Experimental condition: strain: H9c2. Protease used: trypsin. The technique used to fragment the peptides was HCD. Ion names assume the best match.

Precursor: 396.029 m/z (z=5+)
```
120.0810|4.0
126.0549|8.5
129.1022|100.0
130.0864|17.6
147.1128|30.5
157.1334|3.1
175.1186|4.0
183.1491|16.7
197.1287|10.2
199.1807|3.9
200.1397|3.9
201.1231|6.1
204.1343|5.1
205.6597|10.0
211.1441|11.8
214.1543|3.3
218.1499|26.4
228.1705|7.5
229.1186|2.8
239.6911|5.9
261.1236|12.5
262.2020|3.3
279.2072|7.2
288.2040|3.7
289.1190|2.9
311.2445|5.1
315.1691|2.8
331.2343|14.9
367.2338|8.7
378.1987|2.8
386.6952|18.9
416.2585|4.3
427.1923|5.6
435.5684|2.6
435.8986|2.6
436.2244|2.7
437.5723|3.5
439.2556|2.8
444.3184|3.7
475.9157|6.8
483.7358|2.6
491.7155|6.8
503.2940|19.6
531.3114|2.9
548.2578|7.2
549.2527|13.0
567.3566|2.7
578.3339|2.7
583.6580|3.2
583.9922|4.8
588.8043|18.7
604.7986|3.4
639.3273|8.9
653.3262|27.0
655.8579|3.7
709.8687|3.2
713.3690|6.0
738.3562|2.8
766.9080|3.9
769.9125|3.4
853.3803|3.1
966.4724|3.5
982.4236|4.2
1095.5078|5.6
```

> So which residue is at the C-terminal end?
It is lysine (K).

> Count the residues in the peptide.
Its length is 17 residues.

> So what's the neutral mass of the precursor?
1975.109 Da, found by subtracting 1.00728 from the m/z and multiplying the difference by 5.

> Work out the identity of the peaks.
147.11 -> y1; 218.15 -> y2; 331.23 -> y3; 444.32 -> y4; 655.86 -> y11++; 437.57 -> y11+++; 713.37 -> y12++; 475.92 -> y12+++; 769.91 -> y13++; 583.66 -> y15+++; 228.17 -> b2; 766.91 -> b13++; 129.10 -> y1-H2O; 130.09 -> y1-NH3; 200.14 -> y2-H2O; 201.12 -> y2-NH3; 211.14 -> b2-NH3; 439.26 -> int(PLLN(deam)); 583.99 -> y15+++ isotope

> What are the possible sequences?
1) VKPLLN(deam)SIRHEDELLAK: near certain

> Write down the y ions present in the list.
y1, y2, y3, y4, y11, y12, y13 and y15.

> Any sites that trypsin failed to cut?
Yes, 1; the enzyme did not cut after R9.

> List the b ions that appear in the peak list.
b2 and b13.

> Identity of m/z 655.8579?
Peak at m/z 655.8579, assigned y11++: the last 11 residues (SIRHEDELLAK), charge 2+.